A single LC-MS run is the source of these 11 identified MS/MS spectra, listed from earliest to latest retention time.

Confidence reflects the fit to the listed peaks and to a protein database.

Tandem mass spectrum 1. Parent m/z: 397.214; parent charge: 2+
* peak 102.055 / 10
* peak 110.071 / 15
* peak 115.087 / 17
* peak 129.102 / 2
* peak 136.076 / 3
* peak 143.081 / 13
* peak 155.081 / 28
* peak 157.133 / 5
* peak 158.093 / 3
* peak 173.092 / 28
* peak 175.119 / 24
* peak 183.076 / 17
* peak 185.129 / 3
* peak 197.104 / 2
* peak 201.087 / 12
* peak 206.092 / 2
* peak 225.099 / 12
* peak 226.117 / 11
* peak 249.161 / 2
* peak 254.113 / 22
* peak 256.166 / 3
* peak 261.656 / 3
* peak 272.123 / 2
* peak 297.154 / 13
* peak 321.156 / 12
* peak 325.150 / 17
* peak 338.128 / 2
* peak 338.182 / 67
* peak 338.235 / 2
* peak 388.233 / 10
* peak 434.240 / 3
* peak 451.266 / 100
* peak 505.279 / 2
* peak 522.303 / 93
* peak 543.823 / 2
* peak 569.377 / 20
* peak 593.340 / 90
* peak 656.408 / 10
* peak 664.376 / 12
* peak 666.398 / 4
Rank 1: EAAALYR (99%)
Monoisotopic mass: 792.4130 Da | Cleavages seen: 6 of 6 | Source protein: Tetratricopeptide repeat protein (Amuc_0543, B2UP11) | Location: 289-295 | Neutral mass: 792.413 Da
Peak identities: 451.266 is y3 | 522.303 is y4 | 593.340 is y5 | 338.182 is y2 | 173.092 is a2 | 175.119 is y1 | 254.113 is b3-H2O | 115.087 is internal-AA-CO | 325.150 is b4-H2O | 183.076 is b2-H2O | 143.081 is internal-AA | 201.087 is b2 | 321.156 is y2-NH3 | 664.376 is y6 | 102.055 is a1 | 157.133 is internal-AL-CO | 158.093 is y1-NH3 | 185.129 is internal-AL | 434.240 is y3-NH3 | 136.076 is immonium Y | 261.656 is y4²⁺ | 256.166 is internal-AAL | 505.279 is y4-NH3 | 272.123 is b3

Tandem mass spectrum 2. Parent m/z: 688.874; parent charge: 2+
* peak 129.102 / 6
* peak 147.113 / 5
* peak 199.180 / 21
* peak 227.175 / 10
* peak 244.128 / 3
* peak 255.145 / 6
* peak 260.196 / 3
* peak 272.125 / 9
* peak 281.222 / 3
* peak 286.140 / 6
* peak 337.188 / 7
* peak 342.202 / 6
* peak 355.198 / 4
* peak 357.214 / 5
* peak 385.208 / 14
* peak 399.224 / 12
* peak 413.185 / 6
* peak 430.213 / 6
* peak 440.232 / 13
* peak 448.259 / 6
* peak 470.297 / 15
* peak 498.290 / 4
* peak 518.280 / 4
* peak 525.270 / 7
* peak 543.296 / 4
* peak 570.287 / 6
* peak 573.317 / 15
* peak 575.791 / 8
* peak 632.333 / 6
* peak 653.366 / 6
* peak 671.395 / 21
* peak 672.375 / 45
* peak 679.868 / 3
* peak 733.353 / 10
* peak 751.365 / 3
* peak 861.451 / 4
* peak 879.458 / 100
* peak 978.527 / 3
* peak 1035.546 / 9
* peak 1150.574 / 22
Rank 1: LLDGVPEKSGAYK (99%)
Monoisotopic mass: 1375.7347 Da | Cleavages seen: 8 of 12 | Source protein: Hyalurononglucosaminidase (Amuc_0052, B2ULA9) | Location: 62-74 | Neutral mass: 1375.733 Da
Peak identities: 879.458 is y8 | 1150.574 is y11 | 199.180 is a2 | 470.297 is a5 | 385.208 is internal-LDGV | 440.232 is y8²⁺ | 399.224 is b4 | 227.175 is b2 | 272.125 is internal-DGV | 1035.546 is y10 | 575.791 is y11²⁺ | 525.270 is y5 | 337.188 is internal-PEK-H2O | 129.102 is y1-H2O | 632.333 is y12²⁺ | 286.140 is internal-LDG | 653.366 is y6 | 570.287 is internal-PEKSGA | 342.202 is b3 | 147.113 is y1 | 498.290 is b5 | 355.198 is internal-PEK | 861.451 is y8-H2O | 518.280 is y10²⁺ | 679.868 is precursor-H2O²⁺ | 978.527 is y9

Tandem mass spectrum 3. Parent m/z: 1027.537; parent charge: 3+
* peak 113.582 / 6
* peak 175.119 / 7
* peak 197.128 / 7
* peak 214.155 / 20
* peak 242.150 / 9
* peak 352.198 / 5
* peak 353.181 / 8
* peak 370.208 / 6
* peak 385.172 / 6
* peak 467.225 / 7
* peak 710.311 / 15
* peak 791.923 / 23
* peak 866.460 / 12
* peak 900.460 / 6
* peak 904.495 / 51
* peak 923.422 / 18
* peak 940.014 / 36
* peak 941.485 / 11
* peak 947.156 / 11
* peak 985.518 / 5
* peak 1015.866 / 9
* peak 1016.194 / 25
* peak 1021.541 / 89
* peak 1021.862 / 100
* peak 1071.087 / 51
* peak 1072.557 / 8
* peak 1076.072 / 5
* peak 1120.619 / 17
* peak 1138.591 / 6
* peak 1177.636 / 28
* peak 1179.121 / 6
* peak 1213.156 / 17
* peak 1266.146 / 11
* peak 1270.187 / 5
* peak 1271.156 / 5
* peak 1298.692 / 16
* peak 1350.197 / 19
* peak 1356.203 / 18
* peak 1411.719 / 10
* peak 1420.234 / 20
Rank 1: QIQDGNANVVYAPKPQEVQRPLPAYER (99%)
Monoisotopic mass: 3079.5839 Da | Cleavages seen: 14 of 26 | Source protein: Peptidoglycan glycosyltransferase (Amuc_0514, B2UNY2) | Location: 554-580 | Neutral mass: 3079.589 Da
Peak identities: 1021.862 is precursor-NH3³⁺ | 1021.541 is y17²⁺ | 1071.087 is y18²⁺ | 904.495 is y15²⁺ | 940.014 is y16²⁺ | 1177.636 is y20²⁺ | 791.923 is y13²⁺ | 214.155 is a2 | 1420.234 is y25²⁺ | 1356.203 is y24²⁺ | 923.422 is b9-NH3 | 1120.619 is y19²⁺ | 1213.156 is y21²⁺ | 1298.692 is y23²⁺ | 710.311 is b7-NH3 | 947.156 is y25³⁺ | 1411.719 is y25-NH3²⁺ | 242.150 is b2 | 353.181 is b3-NH3 | 175.119 is y1 | 467.225 is y3 | 370.208 is b3 | 352.198 is b3-H2O | 1270.187 is y22²⁺

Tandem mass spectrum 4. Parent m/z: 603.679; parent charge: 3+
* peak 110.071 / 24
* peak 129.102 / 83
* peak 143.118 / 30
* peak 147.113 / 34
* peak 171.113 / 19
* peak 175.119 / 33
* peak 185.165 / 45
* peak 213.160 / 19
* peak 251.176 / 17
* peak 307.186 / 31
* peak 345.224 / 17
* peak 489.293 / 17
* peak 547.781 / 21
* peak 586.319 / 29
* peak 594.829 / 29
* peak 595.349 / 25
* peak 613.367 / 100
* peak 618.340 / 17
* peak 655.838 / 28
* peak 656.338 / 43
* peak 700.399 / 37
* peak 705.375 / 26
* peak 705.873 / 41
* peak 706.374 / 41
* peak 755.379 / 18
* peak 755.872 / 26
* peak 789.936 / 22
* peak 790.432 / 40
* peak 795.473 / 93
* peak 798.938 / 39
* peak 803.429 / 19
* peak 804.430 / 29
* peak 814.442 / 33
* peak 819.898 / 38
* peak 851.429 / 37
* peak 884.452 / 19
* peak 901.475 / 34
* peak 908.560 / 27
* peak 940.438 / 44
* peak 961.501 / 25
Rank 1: LVLRPSEISNSPEVIR (90%)
Monoisotopic mass: 1808.0156 Da | Cleavages seen: 7 of 15 | Source protein: Succinate CoA transferase (Amuc_0206, B2UMA1) | Location: 328-343 | Neutral mass: 1808.015 Da
Peak identities: 613.367 is y5 | 795.473 is b7 | 185.165 is a2 | 656.338 is y12-NH3²⁺ M+1 | 790.432 is y14-NH3²⁺ | 798.938 is y14²⁺ | 700.399 is y6 | 901.475 is y8 | 175.119 is y1 | 814.442 is y7 | 307.186 is y5²⁺ | 655.838 is y12-NH3²⁺ | 908.560 is b8 | 789.936 is y14-H2O²⁺ | 213.160 is b2 | 884.452 is y8-NH3 | 489.293 is b9-H2O²⁺

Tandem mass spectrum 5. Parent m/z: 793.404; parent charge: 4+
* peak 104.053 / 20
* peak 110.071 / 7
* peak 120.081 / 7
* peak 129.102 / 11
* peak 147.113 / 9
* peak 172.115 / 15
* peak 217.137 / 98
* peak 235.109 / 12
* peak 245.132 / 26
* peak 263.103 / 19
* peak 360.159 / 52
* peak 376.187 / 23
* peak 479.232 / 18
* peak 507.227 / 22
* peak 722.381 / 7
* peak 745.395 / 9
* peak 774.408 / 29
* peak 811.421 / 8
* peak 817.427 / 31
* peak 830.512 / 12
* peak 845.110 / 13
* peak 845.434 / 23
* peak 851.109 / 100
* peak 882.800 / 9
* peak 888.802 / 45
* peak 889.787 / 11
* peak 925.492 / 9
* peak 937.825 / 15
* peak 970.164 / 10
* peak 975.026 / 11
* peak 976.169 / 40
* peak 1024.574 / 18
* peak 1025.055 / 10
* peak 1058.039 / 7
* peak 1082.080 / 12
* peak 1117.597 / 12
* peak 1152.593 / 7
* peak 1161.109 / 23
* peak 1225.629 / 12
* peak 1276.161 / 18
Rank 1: MIDFLTESADVVARGQGGNNAGHTVIANGKK (90%)
Monoisotopic mass: 3169.5938 Da | Cleavages seen: 12 of 30 | Source protein: Adenylosuccinate synthetase (purA, B2UPQ6) | Location: 18-48 | Neutral mass: 3169.587 Da
Peak identities: 851.109 is y26³⁺ | 217.137 is a2 | 360.159 is b3 | 888.802 is y27³⁺ | 976.169 is y29³⁺ | 817.427 is y25³⁺ | 774.408 is y24³⁺ | 245.132 is b2 | 1161.109 is y24²⁺ | 376.187 is internal-IDF | 507.227 is b4 | 104.053 is immonium M | 263.103 is internal-DF | 1276.161 is y26²⁺ | 479.232 is a4 | 937.825 is y28³⁺ | 1082.080 is y22²⁺ | 235.109 is internal-DF-CO | 1117.597 is y23²⁺ | 1225.629 is y25²⁺ | 830.512 is y8 | 129.102 is y1-H2O | 975.026 is y20²⁺ | 745.395 is y23³⁺ | 147.113 is y1 | 925.492 is y19²⁺ | 1152.593 is y24-NH3²⁺ | 110.071 is immonium H | 120.081 is immonium F

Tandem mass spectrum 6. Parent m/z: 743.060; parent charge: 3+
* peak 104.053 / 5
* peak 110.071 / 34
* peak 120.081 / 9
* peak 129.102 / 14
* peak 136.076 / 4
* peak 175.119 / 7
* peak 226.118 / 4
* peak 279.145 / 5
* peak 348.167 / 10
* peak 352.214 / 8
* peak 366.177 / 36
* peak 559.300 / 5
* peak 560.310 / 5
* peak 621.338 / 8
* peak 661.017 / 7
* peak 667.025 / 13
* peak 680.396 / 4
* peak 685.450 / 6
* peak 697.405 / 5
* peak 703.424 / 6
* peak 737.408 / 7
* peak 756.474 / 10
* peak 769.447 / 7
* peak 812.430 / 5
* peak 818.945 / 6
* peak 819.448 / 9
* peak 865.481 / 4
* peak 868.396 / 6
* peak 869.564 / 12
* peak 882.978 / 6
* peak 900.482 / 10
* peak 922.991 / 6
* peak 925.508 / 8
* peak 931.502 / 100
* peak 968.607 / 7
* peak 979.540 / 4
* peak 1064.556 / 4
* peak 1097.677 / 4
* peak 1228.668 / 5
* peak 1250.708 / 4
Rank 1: DIHPQYNPVVFVDITTGRR (90%)
Monoisotopic mass: 2226.1546 Da | Cleavages seen: 8 of 18 | Source protein: 50S ribosomal protein L31 (Amuc_1430, B2UKX9) | Location: 22-40 | Neutral mass: 2226.158 Da
Peak identities: 931.502 is y16²⁺ | 366.177 is b3 | 110.071 is immonium H | 667.025 is y17³⁺ | 348.167 is b3-H2O | 900.482 is y8-NH3 | 819.448 is y14²⁺ M+1 | 120.081 is immonium F | 352.214 is y6²⁺ | 621.338 is y16³⁺ | 737.408 is y13²⁺ | 175.119 is y1 | 818.945 is y14²⁺ | 882.978 is y15²⁺ | 922.991 is y16-NH3²⁺ | 868.396 is b7 | 703.424 is y6 | 680.396 is y12²⁺ | 136.076 is immonium Y | 226.118 is internal-PQ

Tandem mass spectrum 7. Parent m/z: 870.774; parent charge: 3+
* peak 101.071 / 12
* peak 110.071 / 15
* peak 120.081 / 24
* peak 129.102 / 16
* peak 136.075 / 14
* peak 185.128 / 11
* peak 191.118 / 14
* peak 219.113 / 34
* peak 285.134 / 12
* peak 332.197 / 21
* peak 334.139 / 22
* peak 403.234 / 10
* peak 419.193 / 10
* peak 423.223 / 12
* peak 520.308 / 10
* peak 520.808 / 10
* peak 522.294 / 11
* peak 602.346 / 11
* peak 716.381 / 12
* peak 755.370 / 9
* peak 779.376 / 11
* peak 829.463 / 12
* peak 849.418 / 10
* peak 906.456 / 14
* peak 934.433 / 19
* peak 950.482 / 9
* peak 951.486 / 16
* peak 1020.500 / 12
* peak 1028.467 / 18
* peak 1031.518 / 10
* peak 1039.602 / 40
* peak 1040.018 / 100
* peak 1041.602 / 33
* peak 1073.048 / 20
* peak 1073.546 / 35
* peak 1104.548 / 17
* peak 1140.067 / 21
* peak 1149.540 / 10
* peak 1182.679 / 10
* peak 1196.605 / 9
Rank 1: FALAEPGNIYNRLMNPTADVFEK (90%)
Monoisotopic mass: 2609.2948 Da | Cleavages seen: 9 of 22 | Source protein: O-acetylhomoserine/O-acetylserine sulfhydrylase (Amuc_2013, B2UP52) | Location: 48-70 | Neutral mass: 2609.300 Da
Peak identities: 1040.018 is y18²⁺ | 219.113 is b2 | 120.081 is immonium F | 332.197 is b3 | 1140.067 is y20²⁺ | 1104.548 is y19²⁺ | 129.102 is y1-H2O | 136.075 is immonium Y | 191.118 is a2 | 906.456 is y8 | 1020.500 is y9 | 423.223 is y3 | 185.128 is internal-AL | 522.294 is y4 | 403.234 is b4 | 849.418 is y14²⁺ | 1196.605 is y21²⁺

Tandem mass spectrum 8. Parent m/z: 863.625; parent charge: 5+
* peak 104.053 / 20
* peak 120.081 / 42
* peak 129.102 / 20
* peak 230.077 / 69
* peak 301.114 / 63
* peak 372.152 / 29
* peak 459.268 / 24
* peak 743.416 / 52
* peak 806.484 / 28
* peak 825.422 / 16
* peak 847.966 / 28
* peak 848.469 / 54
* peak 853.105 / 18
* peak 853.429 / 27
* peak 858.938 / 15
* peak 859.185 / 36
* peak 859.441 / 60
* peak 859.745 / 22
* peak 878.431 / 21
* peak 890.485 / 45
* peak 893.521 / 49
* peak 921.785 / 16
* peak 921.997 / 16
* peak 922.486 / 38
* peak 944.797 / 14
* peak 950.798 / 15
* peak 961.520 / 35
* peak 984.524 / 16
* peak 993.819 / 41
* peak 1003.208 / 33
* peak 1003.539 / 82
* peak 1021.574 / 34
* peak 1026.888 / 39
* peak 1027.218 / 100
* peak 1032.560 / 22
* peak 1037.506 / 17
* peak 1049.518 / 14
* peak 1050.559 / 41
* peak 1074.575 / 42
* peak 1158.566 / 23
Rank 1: RATTMPLVFQSRDWTHGVYVGATMGSEMTAAAFGNIGQVR (90%)
Monoisotopic mass: 4313.0932 Da | Cleavages seen: 10 of 39 | Source protein: Phosphoenolpyruvate carboxykinase [GTP] (pckG, B2URF0) | Location: 425-464 | Neutral mass: 4313.089 Da
Peak identities: 743.416 is y7 | 890.485 is y8 | 120.081 is immonium F | 993.819 is b27³⁺ | 961.520 is y9 | 459.268 is y4 | 1032.560 is y10 | 104.053 is immonium M | 1037.506 is b28³⁺ | 921.785 is b25³⁺ | 825.422 is b22³⁺ | 950.798 is b26³⁺
Looks chimeric with: DNAAAGAFYRELAEKFPSSAFALQSGGYLLRK/4 at m/z 862.95, with 230.077 is b2 | 301.114 is b3 | 372.152 is b4 | 806.484 is y7 | 893.521 is y8 | 1021.574 is y9

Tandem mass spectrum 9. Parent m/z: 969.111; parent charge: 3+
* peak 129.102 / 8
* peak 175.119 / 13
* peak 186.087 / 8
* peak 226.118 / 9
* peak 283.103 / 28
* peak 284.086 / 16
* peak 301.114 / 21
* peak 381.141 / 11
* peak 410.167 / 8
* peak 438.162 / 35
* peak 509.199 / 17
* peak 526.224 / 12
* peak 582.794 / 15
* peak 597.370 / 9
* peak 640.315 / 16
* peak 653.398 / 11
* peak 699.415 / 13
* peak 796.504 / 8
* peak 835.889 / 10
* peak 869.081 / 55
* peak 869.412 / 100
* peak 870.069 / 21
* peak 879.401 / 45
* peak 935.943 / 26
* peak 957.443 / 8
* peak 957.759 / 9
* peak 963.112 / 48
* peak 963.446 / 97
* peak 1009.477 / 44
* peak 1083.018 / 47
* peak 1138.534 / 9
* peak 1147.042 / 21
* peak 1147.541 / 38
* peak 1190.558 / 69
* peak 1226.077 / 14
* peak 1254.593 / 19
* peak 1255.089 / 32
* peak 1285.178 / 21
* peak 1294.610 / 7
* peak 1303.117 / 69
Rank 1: QGDPGASQFFISFEDDLMRNFGAAER (99%)
Monoisotopic mass: 2904.3137 Da | Cleavages seen: 14 of 25 | Source protein: Protein translocase subunit SecA (secA, B2UPV6) | Location: 722-747 | Neutral mass: 2904.311 Da
Peak identities: 869.412 is y23³⁺ M+1 | 963.446 is precursor-NH3³⁺ | 1303.117 is y23²⁺ | 1190.558 is y20²⁺ | 869.081 is y23³⁺ | 963.112 is precursor-H2O³⁺ | 1083.018 is y18²⁺ | 879.401 is y15²⁺ | 1009.477 is y17²⁺ | 1147.541 is y19²⁺ M+1 | 438.162 is b5-NH3 | 1255.089 is y22²⁺ M+1 | 283.103 is b3-H2O | 935.943 is y16²⁺ | 301.114 is b3 | 1147.042 is y19²⁺ | 1254.593 is y22²⁺ | 509.199 is b6-NH3 | 640.315 is y11²⁺ | 284.086 is b3-NH3 | 582.794 is y10²⁺ | 1226.077 is y21²⁺ | 175.119 is y1 | 526.224 is b6 | 381.141 is b4-NH3 | 835.889 is y14²⁺ | 1138.534 is y19-NH3²⁺ | 226.118 is internal-PGA | 186.087 is b2 | 1294.610 is y23-NH3²⁺

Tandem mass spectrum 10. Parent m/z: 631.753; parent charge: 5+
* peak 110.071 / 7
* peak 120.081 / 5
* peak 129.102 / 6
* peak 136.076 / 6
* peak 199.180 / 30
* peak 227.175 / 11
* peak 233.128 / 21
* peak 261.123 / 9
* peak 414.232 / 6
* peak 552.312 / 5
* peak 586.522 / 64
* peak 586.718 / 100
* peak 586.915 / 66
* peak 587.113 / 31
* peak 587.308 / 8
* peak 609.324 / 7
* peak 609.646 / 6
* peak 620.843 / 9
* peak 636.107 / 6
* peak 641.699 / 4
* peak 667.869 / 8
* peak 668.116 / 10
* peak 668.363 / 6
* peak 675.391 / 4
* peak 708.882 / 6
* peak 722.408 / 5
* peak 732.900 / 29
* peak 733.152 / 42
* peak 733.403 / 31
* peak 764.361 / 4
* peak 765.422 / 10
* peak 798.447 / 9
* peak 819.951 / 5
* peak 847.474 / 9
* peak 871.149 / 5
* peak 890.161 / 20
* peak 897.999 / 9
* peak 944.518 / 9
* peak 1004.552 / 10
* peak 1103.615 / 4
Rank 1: LLPYGAFVELEKGVEGLVHVSELSWVKR (99%)
Monoisotopic mass: 3153.7227 Da | Cleavages seen: 16 of 27 | Source protein: 30S ribosomal protein S1 (Amuc_0247, B2UME1) | Location: 281-308 | Neutral mass: 3153.729 Da
Peak identities: 586.718 is y26⁵⁺ M+1 | 586.915 is y26⁵⁺ M+2 | 586.522 is y26⁵⁺ | 587.113 is y26⁵⁺ M+3 | 199.180 is a2 | 890.161 is y24³⁺ | 227.175 is b2 | 1004.552 is y8 | 765.422 is y20³⁺ | 620.843 is y10²⁺ | 847.474 is y22³⁺ | 798.447 is y21³⁺ | 897.999 is y16²⁺ | 944.518 is y25³⁺ | 110.071 is immonium H | 414.232 is y10³⁺ | 136.076 is immonium Y | 552.312 is y9²⁺ | 120.081 is immonium F | 871.149 is y23³⁺ | 722.408 is y19³⁺ | 819.951 is y14²⁺ | 675.391 is y5 | 1103.615 is b10 | 641.699 is y17³⁺

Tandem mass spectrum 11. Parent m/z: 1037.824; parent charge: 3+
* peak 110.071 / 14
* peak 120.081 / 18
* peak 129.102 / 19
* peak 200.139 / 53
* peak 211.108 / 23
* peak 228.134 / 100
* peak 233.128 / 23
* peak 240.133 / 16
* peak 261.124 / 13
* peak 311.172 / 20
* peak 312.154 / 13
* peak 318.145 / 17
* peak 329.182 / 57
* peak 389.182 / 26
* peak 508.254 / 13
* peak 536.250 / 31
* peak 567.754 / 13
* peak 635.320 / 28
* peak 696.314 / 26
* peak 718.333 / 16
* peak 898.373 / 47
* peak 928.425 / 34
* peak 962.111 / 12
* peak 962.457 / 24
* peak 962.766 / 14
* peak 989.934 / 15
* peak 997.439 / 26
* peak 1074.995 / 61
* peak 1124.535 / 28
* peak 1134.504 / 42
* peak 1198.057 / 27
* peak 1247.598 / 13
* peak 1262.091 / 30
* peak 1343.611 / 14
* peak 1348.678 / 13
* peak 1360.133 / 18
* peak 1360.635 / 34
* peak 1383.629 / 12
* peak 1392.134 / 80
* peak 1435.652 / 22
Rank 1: NLTPYGAFVGLEEGIDGMIHVSDM[Oxidation]SWTR (98%)
Monoisotopic mass: 3110.4478 Da | Cleavages seen: 14 of 27 | Source protein: 30S ribosomal protein S1 (Amuc_0247, B2UME1) | Location: 367-394 | Neutral mass: 3110.450 Da
Peak identities: 228.134 is b2 | 1392.134 is y25²⁺ | 1074.995 is y19²⁺ | 329.182 is b3 | 200.139 is a2 | 898.373 is y7 | 1134.504 is y9 | 1360.635 is y11-H2O | 536.250 is internal-PYGAF | 1262.091 is y23²⁺ | 1124.535 is y20²⁺ | 635.320 is internal-PYGAFV | 1198.057 is y21²⁺ | 389.182 is internal-PYGA | 997.439 is y8 | 696.314 is y5 | 211.108 is b2-NH3 | 233.128 is internal-PY-CO | 1435.652 is y12 | 311.172 is b3-H2O | 120.081 is immonium F | 318.145 is internal-PYG | 718.333 is y12²⁺ | 989.934 is y17²⁺ | 110.071 is immonium H | 1343.611 is y24²⁺ | 1247.598 is y10 | 567.754 is y9²⁺ | 312.154 is b3-NH3 | 261.124 is internal-PY | 962.111 is y26³⁺ | 1383.629 is y25-NH3²⁺

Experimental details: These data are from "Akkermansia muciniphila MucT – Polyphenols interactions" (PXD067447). Derived from Akkermansia muciniphila ATCC BAA-835. Experimental condition: strain: MucT (ATCC BAA-835); material: cells; medium: basal medium; treatment: vehicle control; time: 12 h. Proteolytic enzyme: trypsin. How were the spectra acquired? On Orbitrap Exploris 480, using HCD.